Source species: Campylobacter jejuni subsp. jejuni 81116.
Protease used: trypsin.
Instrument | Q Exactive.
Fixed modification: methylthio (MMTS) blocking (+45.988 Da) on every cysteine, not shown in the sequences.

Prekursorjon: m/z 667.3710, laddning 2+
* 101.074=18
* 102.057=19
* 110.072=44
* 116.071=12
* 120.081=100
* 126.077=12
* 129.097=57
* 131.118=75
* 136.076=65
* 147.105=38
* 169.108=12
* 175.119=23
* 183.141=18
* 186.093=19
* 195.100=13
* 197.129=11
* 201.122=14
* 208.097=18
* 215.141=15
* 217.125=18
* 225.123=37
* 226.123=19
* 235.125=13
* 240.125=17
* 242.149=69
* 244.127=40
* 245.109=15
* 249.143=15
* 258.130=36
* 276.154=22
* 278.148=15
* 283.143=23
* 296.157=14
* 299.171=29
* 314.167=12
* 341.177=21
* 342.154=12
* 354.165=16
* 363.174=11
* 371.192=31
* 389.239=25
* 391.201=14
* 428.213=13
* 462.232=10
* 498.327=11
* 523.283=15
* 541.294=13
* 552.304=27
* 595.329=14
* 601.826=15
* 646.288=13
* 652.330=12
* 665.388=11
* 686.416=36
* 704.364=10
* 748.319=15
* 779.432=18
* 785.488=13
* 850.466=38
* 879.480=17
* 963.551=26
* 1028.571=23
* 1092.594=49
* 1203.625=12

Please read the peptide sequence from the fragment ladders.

Precursor m/z 667.3710 at 2+ works out to 1332.727 Da neutral mass.

y series from the C-terminal end, starting value H2O + H+ (19.018):
y2 276.154: +257.136 = a gap that may be A + W, or E + K, or R + T (this step gives no order)
y3 389.239: +113.085 = L/I
y4 552.304: +163.065 = Y
y5 665.388: +113.084 = L/I
y6 779.432: +114.044 = N
y7 850.466: +71.034 = A
y8 963.551: +113.085 = L/I
y9 1092.594: +129.043 = E
The gap from the last y ion to the whole peptide (MH+) is 241.14, which corresponds to a gap that may be L/I + Q (this step gives no order)

b series, read from the N-terminus, beginning at a proton (1.007):
b2 242.149: +241.142 = a gap that may be L/I + Q (this step gives no order)
b3 371.192: +129.043 = E

Result: <gap 241.142>ELANLYL<gap 257.136>, incomplete where a mass is shown. Any L could be I.

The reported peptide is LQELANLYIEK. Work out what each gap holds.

241.142 Da is LQ, whose residues add up to 241.143.
257.136 Da is EK, whose residues add up to 257.138.
Its calculated mass is 1332.729 Da, and the precursor gives 1332.727.

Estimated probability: 99%
Fragment ions:
imm E: 102.057
imm Y: 136.076
b2-NH3: 225.123
b2: 242.149
y2: 276.154
internal LAN: 299.171
b3-NH3: 354.165
b3: 371.192
y3: 389.239
internal ELAN: 428.213
internal ANLY: 462.232
y4: 552.304
y10-H2O++: 601.826
b6-NH3: 652.330
y5: 665.388
y6: 779.432
y7: 850.466
y8: 963.551
y9: 1092.594
y10-NH3: 1203.625